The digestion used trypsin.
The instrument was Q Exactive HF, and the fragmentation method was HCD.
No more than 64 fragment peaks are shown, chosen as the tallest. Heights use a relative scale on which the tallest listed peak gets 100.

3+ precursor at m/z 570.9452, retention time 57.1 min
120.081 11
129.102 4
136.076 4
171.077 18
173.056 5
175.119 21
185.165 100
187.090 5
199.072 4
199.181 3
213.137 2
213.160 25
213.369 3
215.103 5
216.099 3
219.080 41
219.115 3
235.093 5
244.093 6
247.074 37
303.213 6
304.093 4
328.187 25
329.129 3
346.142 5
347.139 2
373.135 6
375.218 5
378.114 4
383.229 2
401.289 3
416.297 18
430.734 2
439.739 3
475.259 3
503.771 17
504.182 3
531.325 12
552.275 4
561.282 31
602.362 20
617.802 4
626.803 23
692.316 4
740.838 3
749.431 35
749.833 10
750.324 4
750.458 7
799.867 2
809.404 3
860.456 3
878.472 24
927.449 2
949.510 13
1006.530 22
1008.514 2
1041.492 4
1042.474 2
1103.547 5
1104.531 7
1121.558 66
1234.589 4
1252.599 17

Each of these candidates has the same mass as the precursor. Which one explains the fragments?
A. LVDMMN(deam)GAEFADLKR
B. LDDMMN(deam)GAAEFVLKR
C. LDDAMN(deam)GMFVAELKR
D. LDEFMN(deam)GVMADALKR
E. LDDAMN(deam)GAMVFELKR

Choice A (LVDMMN(deam)GAEFADLKR).

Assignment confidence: high
Marked peaks:
  120.081 immonium F
  173.056 int N(deam)G
  175.119 y1
  185.165 a2
  213.160 b2
  215.103 int VD
  219.080 int DM-CO
  219.115 int FA
  244.093 int N(deam)GA
  247.074 int DM
  303.213 y2
  328.187 b3
  346.142 int VDM
  373.135 int N(deam)GAE
  375.218 y6++
  378.114 int DMM
  416.297 y3
  430.734 y7-H2O++
  439.739 y7++
  475.259 y8++
  503.771 y9++
  531.325 y4
  552.275 y10-H2O++
  561.282 y10++
  602.362 y5
  617.802 y11-H2O++
  626.803 y11++
  740.838 y13-H2O++
  749.431 y6
  749.833 y13++
  860.456 y7-H2O
  878.472 y7
  949.510 y8
  1006.530 y9
  1103.547 y10-H2O
  1104.531 y10-NH3
  1121.558 y10
  1234.589 y11-H2O
  1252.599 y11